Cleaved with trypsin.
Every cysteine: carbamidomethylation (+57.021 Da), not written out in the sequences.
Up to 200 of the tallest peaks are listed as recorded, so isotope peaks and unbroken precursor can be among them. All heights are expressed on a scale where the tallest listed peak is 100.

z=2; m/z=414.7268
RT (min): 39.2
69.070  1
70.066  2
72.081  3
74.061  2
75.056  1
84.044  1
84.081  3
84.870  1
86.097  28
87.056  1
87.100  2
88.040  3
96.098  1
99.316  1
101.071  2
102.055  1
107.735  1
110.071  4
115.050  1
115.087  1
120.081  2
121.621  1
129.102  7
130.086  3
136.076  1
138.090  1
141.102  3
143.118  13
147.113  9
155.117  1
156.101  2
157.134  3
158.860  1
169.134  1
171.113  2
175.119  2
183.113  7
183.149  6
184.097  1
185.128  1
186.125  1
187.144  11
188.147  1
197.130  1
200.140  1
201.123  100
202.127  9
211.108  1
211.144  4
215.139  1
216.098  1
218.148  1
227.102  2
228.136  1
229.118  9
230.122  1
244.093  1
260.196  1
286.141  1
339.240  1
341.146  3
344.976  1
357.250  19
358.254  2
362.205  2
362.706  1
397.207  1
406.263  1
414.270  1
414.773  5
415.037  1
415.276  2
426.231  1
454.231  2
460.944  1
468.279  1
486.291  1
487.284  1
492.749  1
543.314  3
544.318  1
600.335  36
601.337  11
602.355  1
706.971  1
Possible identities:
1. DLGGEPIK [95%]
Modified residues: none; Error: +0.2 ppm; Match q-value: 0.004
Fragment ions:
201.123 a2+
600.335 y6+
86.097 Imm-L/I
357.250 y3+
143.118 internal-LG-CO
601.337 y6+ isotope
229.118 b2+
147.113 y1+
202.127 a2+ isotope
129.102 y1-H2O+
183.149 internal-PI-CO
211.144 internal-PI
84.081 Imm-K-NH3
130.086 y1-NH3+
88.040 a1+
341.146 internal-GGEP
543.314 y5+
358.254 y3+ isotope
171.113 internal-LG
70.066 Imm-P
227.102 internal-EP
87.100 Imm-L/I isotope
468.279 y4-H2O+
211.108 b2-H2O+
244.093 internal-GGE
260.196 y2+
230.122 b2+ isotope
397.207 internal-GEPI
84.044 Imm-E-H2O
87.056 internal-GG-CO
102.055 Imm-E
339.240 y3-H2O+
286.141 b3+
486.291 y4+
115.050 internal-GG
228.136 internal-LGG
544.318 y5+ isotope